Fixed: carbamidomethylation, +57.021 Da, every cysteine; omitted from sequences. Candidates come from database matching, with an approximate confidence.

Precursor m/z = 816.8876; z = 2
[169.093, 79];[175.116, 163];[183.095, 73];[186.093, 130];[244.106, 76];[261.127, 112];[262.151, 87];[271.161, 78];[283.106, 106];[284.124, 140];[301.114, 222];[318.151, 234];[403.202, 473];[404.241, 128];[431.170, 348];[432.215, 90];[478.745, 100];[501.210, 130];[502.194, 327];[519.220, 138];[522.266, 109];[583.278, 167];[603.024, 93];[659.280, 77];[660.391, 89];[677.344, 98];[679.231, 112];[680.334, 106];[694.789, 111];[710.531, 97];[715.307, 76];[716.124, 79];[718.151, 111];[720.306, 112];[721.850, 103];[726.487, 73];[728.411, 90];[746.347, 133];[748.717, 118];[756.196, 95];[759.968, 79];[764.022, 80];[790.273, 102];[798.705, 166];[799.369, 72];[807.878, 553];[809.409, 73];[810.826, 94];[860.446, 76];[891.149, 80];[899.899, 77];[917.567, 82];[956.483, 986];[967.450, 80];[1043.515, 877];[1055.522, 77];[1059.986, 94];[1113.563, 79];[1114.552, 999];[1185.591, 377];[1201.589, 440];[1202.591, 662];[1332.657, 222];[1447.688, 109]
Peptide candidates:
  QGDFAASPLYSFSSR: 99%
Chemical formula: C73H105N19O24
Monoisotopic mass: 1631.7580 Da
Precursor mass error: +1.6 ppm
Explained intensity: 50%
Backbone bonds with an ion: 10 of 14
Protein match: AP2 domain transcription factor AP2XII-1 (AP2XII1, S8EQW3)
Protein positions: 433-447
Species: Toxoplasma gondii
Measured neutral mass: 1631.761 Da
Stretches of unproven order: Q1-G2, P8-L9, S11-S13
Identified fragments:
y1: 175.116
y2: 262.151
b3-H2O: 283.106
b3: 301.114
y8²⁺: 478.745
b5-H2O: 501.210
b5-NH3: 502.194
b5: 519.220
y9²⁺: 522.266
y5: 583.278
b7-H2O: 659.280
y6: 746.347
prec-H2O²⁺: 807.878
y8: 956.483
y9: 1043.515
y10: 1114.552
y11: 1185.591
y12: 1332.657
y13: 1447.688

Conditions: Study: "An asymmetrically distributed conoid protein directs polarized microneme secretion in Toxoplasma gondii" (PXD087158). The sample was sourced from Toxoplasma gondii ME49. Recorded for this sample: extract: streptavidin enrichment of biotinylated proteins, in-gel tryptic digest. Digestion: trypsin.